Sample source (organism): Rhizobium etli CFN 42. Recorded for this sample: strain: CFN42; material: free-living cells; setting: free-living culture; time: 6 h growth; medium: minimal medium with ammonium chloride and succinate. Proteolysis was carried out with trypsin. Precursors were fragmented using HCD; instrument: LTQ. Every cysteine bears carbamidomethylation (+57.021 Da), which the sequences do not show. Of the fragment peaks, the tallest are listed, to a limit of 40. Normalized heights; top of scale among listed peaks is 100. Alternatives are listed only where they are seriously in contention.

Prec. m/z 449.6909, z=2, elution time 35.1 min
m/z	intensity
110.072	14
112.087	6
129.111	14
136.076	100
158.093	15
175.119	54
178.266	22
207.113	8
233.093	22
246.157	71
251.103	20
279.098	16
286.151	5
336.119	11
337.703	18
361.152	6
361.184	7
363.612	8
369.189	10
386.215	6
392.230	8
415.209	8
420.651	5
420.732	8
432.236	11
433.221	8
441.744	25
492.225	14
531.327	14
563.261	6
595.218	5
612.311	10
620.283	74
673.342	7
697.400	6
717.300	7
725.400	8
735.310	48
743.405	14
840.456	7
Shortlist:
#1 YN[Deamidated]GAMDAR: 0.99
PTMs: deamidation on N2
Theoretical neutral mass: 897.3651 Da
Error: +2.4 ppm
Matched intensity: 62%
Cleavages seen: 7 of 7
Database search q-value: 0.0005
Species: Rhizobium etli
Measured neutral mass: 897.367 Da
Ion assignments:
175.119 → y1
246.157 → y2
361.184 → y3
492.225 → y4
563.261 → y5
620.283 → y6
735.310 → y7
279.098 → b2
336.119 → b3
158.093 → y1-NH3
717.300 → y7-H2O
251.103 → a2
112.087 → imm(R-NH3)
136.076 → imm(Y)